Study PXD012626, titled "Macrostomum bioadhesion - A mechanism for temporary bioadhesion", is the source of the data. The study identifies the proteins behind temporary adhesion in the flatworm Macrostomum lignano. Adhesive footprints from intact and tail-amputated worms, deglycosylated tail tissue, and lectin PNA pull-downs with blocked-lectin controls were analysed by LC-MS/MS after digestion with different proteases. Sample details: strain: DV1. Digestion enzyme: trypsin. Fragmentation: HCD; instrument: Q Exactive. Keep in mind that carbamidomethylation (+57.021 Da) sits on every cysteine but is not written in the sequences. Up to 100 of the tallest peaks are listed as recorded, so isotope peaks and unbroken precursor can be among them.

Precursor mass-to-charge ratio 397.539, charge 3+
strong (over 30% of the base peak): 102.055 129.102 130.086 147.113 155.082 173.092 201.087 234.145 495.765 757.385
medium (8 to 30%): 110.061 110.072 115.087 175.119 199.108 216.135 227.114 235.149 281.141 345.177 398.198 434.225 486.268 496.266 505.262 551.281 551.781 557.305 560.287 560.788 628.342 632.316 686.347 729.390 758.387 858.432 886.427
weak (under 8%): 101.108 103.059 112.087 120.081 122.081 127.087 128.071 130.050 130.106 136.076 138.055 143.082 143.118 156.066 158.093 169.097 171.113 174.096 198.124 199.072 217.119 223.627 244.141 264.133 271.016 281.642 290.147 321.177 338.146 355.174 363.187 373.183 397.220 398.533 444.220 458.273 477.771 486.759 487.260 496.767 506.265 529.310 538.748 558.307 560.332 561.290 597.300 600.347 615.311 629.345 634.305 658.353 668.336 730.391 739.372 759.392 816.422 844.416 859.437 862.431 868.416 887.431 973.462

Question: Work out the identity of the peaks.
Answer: 147.113 (y1) | 234.145 (y2) | 363.187 (y3) | 434.225 (y4) | 505.262 (y5) | 634.305 (y6) | 495.765 (y9^2+) | 560.287 (y10^2+) | 201.087 (b2) | 444.220 (b4) | 557.305 (b5) | 686.347 (b6) | 757.385 (b7) | 129.102 (y1-18) | 130.086 (y1-17) | 216.135 (y2-18) | 217.119 (y2-17) | 345.177 (y3-18) | 486.759 (y9-18^2+) | 551.281 (y10-18^2+) | 668.336 (b6-18) | 739.372 (b7-18) | 173.092 (a2) | 529.310 (a5) | 658.353 (a6) | 729.390 (a7) | 115.087 (int(AA-28)) | 143.082 (int(AA)) | 244.141 (int(SR)) | 355.174 (int(ESR-18)) | 373.183 (int(ESR)) | 486.268 (int(ESRL)) | 101.108 (immonium K) | 102.055 (immonium E) | 112.087 (immonium R-17) | 103.059 (immonium E M+1) | 130.106 (y1-18 M+1) | 174.096 (a2 M+1) | 235.149 (y2 M+1) | 487.260 (y9-18^2+ M+1) | 496.266 (y9^2+ M+1) | 496.767 (y9^2+ M+2) | 506.265 (y5 M+1) | 551.781 (y10-18^2+ M+1) | 558.307 (b5 M+1) | 560.788 (y10^2+ M+1) | 561.290 (y10^2+ M+2) | 730.391 (a7 M+1) | 758.387 (b7 M+1) | 759.392 (b7 M+2)

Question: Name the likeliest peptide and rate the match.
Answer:
#1 AESRLEAAESK (near certain)